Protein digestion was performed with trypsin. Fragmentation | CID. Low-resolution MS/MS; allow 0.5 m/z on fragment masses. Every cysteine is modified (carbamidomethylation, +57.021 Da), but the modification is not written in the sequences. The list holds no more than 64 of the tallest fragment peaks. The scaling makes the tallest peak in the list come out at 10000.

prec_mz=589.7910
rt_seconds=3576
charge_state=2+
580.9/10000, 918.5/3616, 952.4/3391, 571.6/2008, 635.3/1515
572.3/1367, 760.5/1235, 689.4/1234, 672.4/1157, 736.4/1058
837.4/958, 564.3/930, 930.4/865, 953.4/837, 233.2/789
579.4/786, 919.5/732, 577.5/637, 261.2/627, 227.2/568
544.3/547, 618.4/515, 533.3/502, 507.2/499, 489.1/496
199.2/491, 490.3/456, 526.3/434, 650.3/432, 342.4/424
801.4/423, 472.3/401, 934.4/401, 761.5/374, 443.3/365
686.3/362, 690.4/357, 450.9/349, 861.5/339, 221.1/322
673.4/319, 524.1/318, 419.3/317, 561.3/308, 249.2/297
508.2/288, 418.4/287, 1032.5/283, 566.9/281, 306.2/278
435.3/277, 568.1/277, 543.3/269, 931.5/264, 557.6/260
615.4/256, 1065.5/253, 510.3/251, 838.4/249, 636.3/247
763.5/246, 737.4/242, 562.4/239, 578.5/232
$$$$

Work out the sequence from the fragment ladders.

The uncharged mass of the precursor at m/z 589.7910 (2+) is 1177.567 Da.

y ions, from the C-terminus, starting at water plus a proton (19.018):
y2 306.2: +287.2 = a gap that could be M + R, or T + W
y3 435.3: +129.1 = E
y4 564.3: +129.0 = E
y5 635.3: +71.0 = A
y6 736.4: +101.1 = T
y7 837.4: +101.0 = T
y8 952.4: +115.0 = D
y9 1065.5: +113.1 = L/I
Subtracting the last y ion from MH+: 113.1 = L/I

b series, N-terminal end first, starting from the mass of a proton (1.007):
b2 227.2: +226.2 = a gap that could be E + P, or L/I + L/I
b4 443.3: +216.1 = a gap that could be D + T, or E + S
b5 544.3: +101.0 = T
b6 615.4: +71.1 = A

Partial sequence: LLDTTAEE<gap 287.2>. L = Leu or Ile.

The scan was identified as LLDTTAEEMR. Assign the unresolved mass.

MR accounts for the 287.2 gap (calc. 287.142).
Total: 1177.565 Da calculated, 1177.567 Da from the precursor.

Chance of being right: 0.99
Annotation: 199.2 (a2+); 227.2 (b2+); 306.2 (y2+); 435.3 (y3+); 443.3 (b4+); 526.3 (b5-H2O+); 533.3 (y9++); 544.3 (b5+); 564.3 (y4+); 580.9 (parent-H2O++); 615.4 (b6+); 618.4 (y5-NH3+); 635.3 (y5+); 636.3 (y5+ 13C); 736.4 (y6+); 737.4 (y6+ 13C); 837.4 (y7+); 838.4 (y7+ 13C); 934.4 (y8-H2O+); 952.4 (y8+); 953.4 (y8+ 13C); 1065.5 (y9+)